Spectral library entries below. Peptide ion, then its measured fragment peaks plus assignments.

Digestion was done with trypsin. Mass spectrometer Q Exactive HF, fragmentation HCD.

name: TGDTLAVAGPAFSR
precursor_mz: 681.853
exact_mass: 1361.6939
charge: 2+
mz: [101.069,102.053,110.070,120.080,127.086,129.102,130.084,131.081,136.075,141.101,143.117,147.112,155.081,158.092,159.074,159.089,167.090,169.096,169.132,171.112,173.091,174.054,175.118,183.112,185.128,187.143,189.086,197.127,199.071,199.179,201.122,215.138,217.081,217.136,226.117,254.148,256.092,262.151,274.102,276.167,286.172,297.152,342.164,345.136,357.139,369.174,375.149,442.225,452.210,460.238,470.222,488.233,523.245,531.275,541.259,559.269,577.307,617.302,634.328,705.364,773.380,804.432,875.469,988.555]
i: [9,6,20,25,7,42,6,7,21,7,18,11,6,9,22,9,7,9,8,6,8,6,35,7,7,30,7,11,6,8,7,27,21,7,10,6,12,8,43,10,12,6,8,10,26,6,23,8,7,10,13,9,6,6,17,9,20,8,73,100,7,74,96,22]
annotation: [null,null,null,"imm. F","internal GP-CO",null,null,"a2",null,"internal PA-CO","internal AV-CO",null,"internal GP","y1-NH3","b2",null,null,"internal PA",null,"internal AV",null,null,"y1",null,"internal LA","internal TL-CO","internal DT-CO","internal TL-H2O","internal DT-H2O",null,null,"internal TL","internal DT",null,"internal AGP",null,"b3-H2O","y2","b3",null,"internal TLA","internal AGPA",null,null,"b4-H2O",null,"b4",null,null,"a5","b5-H2O","b5",null,"a6","b6-H2O","b6","y5","y6-NH3","y6","y7",null,"y8","y9","y10"]
Certainty: confident, 99%

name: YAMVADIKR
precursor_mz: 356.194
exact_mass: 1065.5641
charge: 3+
mz: [101.071,104.053,110.071,112.087,115.086,116.070,119.049,120.080,127.050,127.086,129.102,130.086,136.075,143.117,147.112,155.080,157.097,157.133,158.099,161.091,167.092,173.128,175.089,175.118,183.148,185.128,187.143,198.122,199.179,201.123,203.084,203.120,207.112,208.652,211.143,221.127,221.641,222.130,231.115,232.139,235.107,260.195,272.172,274.186,292.139,301.682,303.212,310.113,341.683,345.223,350.132,416.296,442.275,453.207,460.273,496.285,529.307,531.324,567.360,595.353,600.276,602.360,701.424,708.435]
i: [5,12,13,4,4,7,13,31,4,21,32,18,100,18,22,4,4,38,6,5,9,5,13,41,7,17,5,4,8,6,11,18,17,7,5,4,19,4,4,8,7,4,4,15,5,4,9,4,5,13,4,12,20,6,4,4,34,7,4,5,9,25,13,6]
annotation: [null,"imm. M",null,"imm. R-NH3",null,null,null,null,null,null,null,null,"imm. Y",null,null,null,null,null,null,null,null,null,null,"y1",null,null,null,null,null,null,null,null,"a2","y3++",null,null,null,null,null,null,"b2",null,null,null,null,"y5++","y2",null,null,null,null,"y3",null,null,null,null,null,"y4",null,null,null,"y5","y6",null]
Certainty: confident, 99%

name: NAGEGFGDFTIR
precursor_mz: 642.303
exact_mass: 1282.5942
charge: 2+
mz: [101.071,102.055,110.071,113.071,115.050,120.080,129.065,129.102,136.075,141.065,141.101,143.117,147.112,156.076,158.092,159.076,167.092,169.060,175.118,177.102,184.070,185.091,186.087,187.071,187.143,198.086,200.139,201.122,205.096,215.138,226.081,231.112,240.097,243.108,244.091,258.106,262.118,268.092,271.176,288.134,288.201,304.160,320.122,325.113,345.154,355.122,372.150,389.249,403.161,536.317,651.344,708.365,730.419,761.372,855.433,877.495,908.442,912.454,1023.483,1040.548,1041.498,1080.504,1098.517,1179.539]
i: [16,14,5,13,7,39,8,10,10,41,4,8,5,8,100,10,8,20,42,11,5,4,96,16,3,9,3,4,4,3,12,3,5,27,10,4,4,6,4,4,7,11,3,5,5,5,3,8,3,39,7,51,5,4,17,5,5,72,3,5,17,4,55,13]
annotation: ["internal AG-CO","imm. E",null,null,null,"imm. F","internal AG",null,null,null,null,null,null,null,"a2","internal GE-CO",null,"b2-NH3","y1","internal GF-CO",null,null,"b2","internal GE","internal TI-CO",null,null,null,"internal GF","internal TI","b3-NH3",null,"internal AGE-H2O","b3","internal GEG","internal AGE","internal GFG",null,"y2-NH3",null,"y2",null,"internal FGD",null,null,"b4-NH3","b4","y3",null,"y4","y5","y6",null,null,"y7",null,null,"y8","y9-H2O",null,"y9","y10-H2O","y10",null]
Certainty: confident, 99%